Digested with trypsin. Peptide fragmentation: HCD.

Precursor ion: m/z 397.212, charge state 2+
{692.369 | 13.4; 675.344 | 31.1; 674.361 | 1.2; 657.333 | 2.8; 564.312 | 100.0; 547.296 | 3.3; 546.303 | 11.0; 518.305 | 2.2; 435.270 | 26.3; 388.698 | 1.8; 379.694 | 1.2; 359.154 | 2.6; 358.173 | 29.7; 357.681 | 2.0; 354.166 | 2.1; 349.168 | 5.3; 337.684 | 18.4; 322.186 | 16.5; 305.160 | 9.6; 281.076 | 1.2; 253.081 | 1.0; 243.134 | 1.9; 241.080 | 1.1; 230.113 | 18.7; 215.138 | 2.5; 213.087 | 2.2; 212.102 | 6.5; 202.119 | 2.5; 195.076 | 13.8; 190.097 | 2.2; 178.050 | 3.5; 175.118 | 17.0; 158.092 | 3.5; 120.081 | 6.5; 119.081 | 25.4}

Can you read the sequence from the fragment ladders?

Taking the precursor at m/z 397.212 with its charge of 2+, we get a neutral mass of 792.409 Da.

Beginning at water plus a proton (19.018), read the y ions from the C-terminus:
y1 175.118: +156.100 = R
y2 322.186: +147.068 = F
y3 435.270: +113.084 = L/I
y4 564.312: +129.042 = E
y5 692.369: +128.057 = Q
Subtract the last y ion from the whole peptide (MH+): 101.05 = T

In the b series, reading runs from the N-terminus and begins at a proton (1.007):
b2 230.113: +229.106 = a gap that fits Q + T (order open)
b3 359.154: +129.041 = E
Subtract the last b ion from the whole peptide (MH+, less water): 416.25 = a gap, left open

The peptide matched here is TQELFR; its mass is calculated as 792.413 Da. The masses do not tell L from I, so that choice is not read from the ladders.

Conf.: very strong, 99%
Peak assignments: 120.081 (F immonium), 158.092 (y(1)-NH3), 175.118 (y(1)), 202.119 (a(2)), 212.102 (b(2)-H2O), 213.087 (b(2)-NH3), 215.138 (int. EL-CO), 230.113 (b(2)), 243.134 (int. EL), 305.160 (y(2)-NH3), 322.186 (y(2)), 337.684 (y(5)-H2O 2+), 359.154 (b(3)), 388.698 (precursor-NH3 2+), 435.270 (y(3)), 546.303 (y(4)-H2O), 564.312 (y(4)), 674.361 (y(5)-H2O), 675.344 (y(5)-NH3), 692.369 (y(5))